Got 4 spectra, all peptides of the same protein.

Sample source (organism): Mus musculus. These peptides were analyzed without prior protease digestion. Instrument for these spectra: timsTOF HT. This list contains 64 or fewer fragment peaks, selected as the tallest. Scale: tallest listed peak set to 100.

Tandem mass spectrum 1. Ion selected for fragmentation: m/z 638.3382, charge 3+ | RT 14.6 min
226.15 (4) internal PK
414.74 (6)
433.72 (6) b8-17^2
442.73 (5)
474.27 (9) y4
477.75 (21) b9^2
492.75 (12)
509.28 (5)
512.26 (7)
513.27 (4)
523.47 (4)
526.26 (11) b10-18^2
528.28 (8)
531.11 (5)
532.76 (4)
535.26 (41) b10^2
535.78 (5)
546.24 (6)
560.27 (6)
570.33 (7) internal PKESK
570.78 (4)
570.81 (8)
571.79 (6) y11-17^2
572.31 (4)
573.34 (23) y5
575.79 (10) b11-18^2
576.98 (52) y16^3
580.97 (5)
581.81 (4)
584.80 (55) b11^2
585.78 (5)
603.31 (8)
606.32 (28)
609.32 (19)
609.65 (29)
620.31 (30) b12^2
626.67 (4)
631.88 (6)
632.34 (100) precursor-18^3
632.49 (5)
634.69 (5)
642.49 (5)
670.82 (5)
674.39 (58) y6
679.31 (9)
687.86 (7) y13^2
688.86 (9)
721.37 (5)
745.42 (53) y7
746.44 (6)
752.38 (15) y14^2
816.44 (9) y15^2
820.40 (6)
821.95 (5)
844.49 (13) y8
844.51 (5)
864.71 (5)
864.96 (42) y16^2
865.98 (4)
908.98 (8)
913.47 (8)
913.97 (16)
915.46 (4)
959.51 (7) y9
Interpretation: PSPKESKEADVATVRLGE (confidence 0.99)

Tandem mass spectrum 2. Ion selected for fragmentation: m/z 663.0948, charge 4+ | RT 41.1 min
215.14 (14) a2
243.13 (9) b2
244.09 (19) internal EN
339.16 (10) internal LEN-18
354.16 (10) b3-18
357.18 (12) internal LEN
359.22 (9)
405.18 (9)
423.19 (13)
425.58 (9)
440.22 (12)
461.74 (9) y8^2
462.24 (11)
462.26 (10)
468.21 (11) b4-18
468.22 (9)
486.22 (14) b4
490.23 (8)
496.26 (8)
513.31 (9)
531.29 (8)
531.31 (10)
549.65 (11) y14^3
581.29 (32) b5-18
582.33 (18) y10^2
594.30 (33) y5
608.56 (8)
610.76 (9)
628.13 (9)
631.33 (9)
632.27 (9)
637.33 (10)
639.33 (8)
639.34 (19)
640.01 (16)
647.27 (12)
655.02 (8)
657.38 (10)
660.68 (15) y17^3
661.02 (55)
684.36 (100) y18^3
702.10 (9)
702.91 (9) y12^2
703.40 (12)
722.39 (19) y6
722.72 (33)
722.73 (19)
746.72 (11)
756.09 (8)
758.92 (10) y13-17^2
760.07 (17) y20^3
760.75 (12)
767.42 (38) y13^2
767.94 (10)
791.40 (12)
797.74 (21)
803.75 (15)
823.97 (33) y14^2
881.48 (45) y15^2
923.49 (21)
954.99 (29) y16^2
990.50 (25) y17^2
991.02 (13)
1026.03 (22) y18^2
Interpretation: ELENLAAM(ox)DLELQKIAEKFSQRG (confidence 0.99)

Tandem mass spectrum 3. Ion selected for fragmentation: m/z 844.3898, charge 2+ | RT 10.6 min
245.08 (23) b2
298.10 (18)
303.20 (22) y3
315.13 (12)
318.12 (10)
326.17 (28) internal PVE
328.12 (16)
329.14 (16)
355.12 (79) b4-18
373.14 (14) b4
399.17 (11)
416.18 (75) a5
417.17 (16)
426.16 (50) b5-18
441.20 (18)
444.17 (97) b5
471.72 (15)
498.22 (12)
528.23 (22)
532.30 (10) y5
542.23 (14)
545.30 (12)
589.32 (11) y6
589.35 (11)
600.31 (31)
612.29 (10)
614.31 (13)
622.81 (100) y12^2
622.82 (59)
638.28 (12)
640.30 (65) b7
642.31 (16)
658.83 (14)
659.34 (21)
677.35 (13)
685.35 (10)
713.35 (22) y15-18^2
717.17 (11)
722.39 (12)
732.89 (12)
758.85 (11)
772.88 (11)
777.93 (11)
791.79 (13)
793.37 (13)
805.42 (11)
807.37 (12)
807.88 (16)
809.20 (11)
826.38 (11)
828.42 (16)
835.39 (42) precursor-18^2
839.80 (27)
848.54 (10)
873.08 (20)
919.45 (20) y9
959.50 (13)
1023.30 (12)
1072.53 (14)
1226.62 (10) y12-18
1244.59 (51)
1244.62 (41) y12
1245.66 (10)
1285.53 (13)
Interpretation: EDAGAPVEDSQGQTKVG (confidence 0.99)

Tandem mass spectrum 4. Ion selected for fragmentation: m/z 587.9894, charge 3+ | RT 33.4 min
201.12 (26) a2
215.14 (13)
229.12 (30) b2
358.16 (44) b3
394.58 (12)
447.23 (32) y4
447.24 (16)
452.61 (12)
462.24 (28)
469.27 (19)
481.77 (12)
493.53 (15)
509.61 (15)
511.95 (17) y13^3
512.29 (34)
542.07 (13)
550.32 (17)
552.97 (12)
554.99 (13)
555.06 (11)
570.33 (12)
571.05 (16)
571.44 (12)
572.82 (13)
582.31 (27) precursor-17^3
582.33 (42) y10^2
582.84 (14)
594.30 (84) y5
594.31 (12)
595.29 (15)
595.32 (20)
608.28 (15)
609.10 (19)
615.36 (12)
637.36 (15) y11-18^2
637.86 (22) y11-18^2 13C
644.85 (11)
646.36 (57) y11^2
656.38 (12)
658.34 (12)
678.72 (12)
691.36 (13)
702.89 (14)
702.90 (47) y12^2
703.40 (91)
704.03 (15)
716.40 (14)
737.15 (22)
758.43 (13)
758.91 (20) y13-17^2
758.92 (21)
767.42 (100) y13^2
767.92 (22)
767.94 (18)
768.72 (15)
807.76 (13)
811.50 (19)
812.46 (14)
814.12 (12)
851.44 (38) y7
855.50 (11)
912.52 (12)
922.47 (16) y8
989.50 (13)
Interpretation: DLELQKIAEKFSQRG (confidence 0.99)

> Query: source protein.
Secretogranin-1 (Chgb, P16014).

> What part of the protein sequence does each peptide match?
EDAGAPVEDSQGQTKVG (102-118), PSPKESKEADVATVRLGE (313-330), ELENLAAMDLELQKIAEKFSQRG (655-677), DLELQKIAEKFSQRG (663-677).

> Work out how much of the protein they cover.
58 of its 677 residues (9%).